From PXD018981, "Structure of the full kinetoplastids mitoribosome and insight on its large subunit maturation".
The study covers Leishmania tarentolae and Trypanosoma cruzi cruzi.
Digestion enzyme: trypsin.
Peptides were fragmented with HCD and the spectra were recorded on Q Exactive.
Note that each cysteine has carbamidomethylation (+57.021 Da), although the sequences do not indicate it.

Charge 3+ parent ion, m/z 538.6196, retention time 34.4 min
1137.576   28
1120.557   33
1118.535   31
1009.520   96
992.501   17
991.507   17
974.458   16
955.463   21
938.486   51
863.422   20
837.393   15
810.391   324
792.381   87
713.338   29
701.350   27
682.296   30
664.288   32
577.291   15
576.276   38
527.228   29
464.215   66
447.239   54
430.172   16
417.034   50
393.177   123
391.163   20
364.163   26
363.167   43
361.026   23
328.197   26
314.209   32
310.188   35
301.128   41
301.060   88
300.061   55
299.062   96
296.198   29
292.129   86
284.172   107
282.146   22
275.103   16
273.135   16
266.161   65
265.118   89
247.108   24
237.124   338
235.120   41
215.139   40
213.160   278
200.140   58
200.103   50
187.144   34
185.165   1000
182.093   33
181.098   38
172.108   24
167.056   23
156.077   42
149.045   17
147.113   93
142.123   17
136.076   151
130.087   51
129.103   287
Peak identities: 129.103 is y1-H2O, 130.087 is y1-NH3, 136.076 is imm(Y), 147.113 is y1, 172.108 is QA-CO internal, 185.165 is a2, 187.144 is IT-CO internal, 200.103 is QA internal, 200.140 is AK internal, 213.160 is b2, 215.139 is IT internal, 235.120 is PH internal, 237.124 is TY-CO internal, 247.108 is TY-H2O internal, 265.118 is TY internal, 266.161 is y2-H2O, 273.135 is YH-CO internal, 284.172 is y2, 292.129 is YQ internal, 296.198 is b3-H2O, 301.128 is YH internal, 314.209 is b3, 328.197 is QAK internal, 363.167 is YQA internal, 364.163 is PHE internal, 393.177 is TYQ internal, 430.172 is HEY internal, 447.239 is y3, 464.215 is TYQA internal, 527.228 is PHEY internal, 576.276 is y4, 664.288 is PHEYH internal, 701.350 is y11^2, 713.338 is y5, 792.381 is y6-H2O, 810.391 is y6, 938.486 is y7, 991.507 is y8-H2O, 992.501 is y8-NH3, 1009.520 is y8, 1120.557 is y9-NH3, 1137.576 is y9
Best match: VITYQAKPHEYHK
Match confidence: confident, 99%
PTMs: none | Chemical formula: C75H112N20O20 | Calculated monoisotopic mass: 1612.8362 Da | Precursor mass error: +0.5 ppm | Bond coverage: 11 of 12 | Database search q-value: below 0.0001 | Species: Leishmania tarentolae | Order not shown by the fragments: V1-I2